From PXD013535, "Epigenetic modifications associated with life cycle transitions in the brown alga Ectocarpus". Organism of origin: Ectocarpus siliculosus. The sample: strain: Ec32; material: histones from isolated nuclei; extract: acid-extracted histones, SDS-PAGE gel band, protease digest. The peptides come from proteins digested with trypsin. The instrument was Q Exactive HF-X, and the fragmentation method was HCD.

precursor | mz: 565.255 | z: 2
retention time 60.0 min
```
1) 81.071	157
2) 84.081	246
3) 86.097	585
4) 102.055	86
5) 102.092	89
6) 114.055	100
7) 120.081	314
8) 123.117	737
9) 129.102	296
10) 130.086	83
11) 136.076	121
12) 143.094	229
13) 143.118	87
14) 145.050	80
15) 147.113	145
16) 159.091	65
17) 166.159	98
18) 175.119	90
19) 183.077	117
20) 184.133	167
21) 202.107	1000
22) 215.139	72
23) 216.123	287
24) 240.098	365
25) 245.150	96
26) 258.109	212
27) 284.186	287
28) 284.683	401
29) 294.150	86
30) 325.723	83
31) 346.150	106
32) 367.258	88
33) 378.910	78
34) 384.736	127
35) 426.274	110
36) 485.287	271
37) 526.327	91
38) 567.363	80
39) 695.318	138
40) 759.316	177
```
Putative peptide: (ac)-ASGLGNYMM(ox)K
Est. probability: 90%
Close rivals: (ac)-ASGLGNYM(ox)MK 10%
Positional isomers that this scan does not fully resolve.
Mods: acetylation on the N-terminus and oxidation on M9; Molecular formula: C47H76N12O16S2; Monoisotopic mass: 1128.4944 Da; Explained intensity: 33%; Backbone bonds with an ion: 5 of 9; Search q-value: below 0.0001; Taxon: Ectocarpus siliculosus; Order not fixed by the main ion series: S2-G3, G5-M8
Fragment matches (first sequence):
84.081,imm(K-NH3)
86.097,imm(L/I)
114.055,b1
129.102,y1-H2O
130.086,y1-NH3
136.076,imm(Y)
147.113,y1
183.077,b2-H2O
240.098,b3-H2O
258.109,b3
294.150,y2
695.318,y6-CH4SO
759.316,y6